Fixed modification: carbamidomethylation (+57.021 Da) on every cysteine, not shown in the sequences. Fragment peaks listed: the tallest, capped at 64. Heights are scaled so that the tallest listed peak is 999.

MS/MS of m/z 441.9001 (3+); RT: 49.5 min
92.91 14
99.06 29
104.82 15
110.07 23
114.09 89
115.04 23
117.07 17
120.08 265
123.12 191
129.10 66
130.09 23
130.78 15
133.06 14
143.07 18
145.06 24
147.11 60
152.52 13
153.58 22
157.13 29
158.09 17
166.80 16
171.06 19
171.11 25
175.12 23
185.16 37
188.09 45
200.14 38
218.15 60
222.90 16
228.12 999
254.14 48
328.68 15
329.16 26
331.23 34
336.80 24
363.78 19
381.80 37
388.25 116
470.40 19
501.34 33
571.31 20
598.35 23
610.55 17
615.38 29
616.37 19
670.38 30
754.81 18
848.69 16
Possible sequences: {"GSTSATGFNIGLAK": "confident, 99%"}
Mods: none | Formula: C57H94N16O20 | Theoretical neutral mass: 1322.6830 Da | Error: -3.4 ppm | Source protein: Rhamnogalacturonan lyase domain-containing protein (NITMOv2_3655, A0A0K2GHF5) | Protein's organism: Nitrospira moscoviensis | Measured neutral mass: 1322.678 Da
Peak labels: y1 at 147.11, y2 at 218.15, y3 at 331.23, y4 at 388.25, y5 at 501.34, y6 at 615.38, b2 at 145.06, y1-H2O at 129.10, y1-NH3 at 130.09, y2-H2O at 200.14, y6-NH3 at 598.35, a2 at 117.07, Imm-F at 120.08

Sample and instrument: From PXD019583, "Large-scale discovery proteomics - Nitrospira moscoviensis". Sampled organism(s): Nitrospira moscoviensis. Sample conditions: run type: fraction series; strain: M-1; genome: NZ_CP011801.1; material: cells; medium: NOB mineral salts medium with nitrite; setting: membrane bioreactor, steady state; extract: soluble protein fraction, high pH reversed-phase fractionated; fraction: high pH fraction 5. Proteolysis: trypsin. The data come from Q Exactive.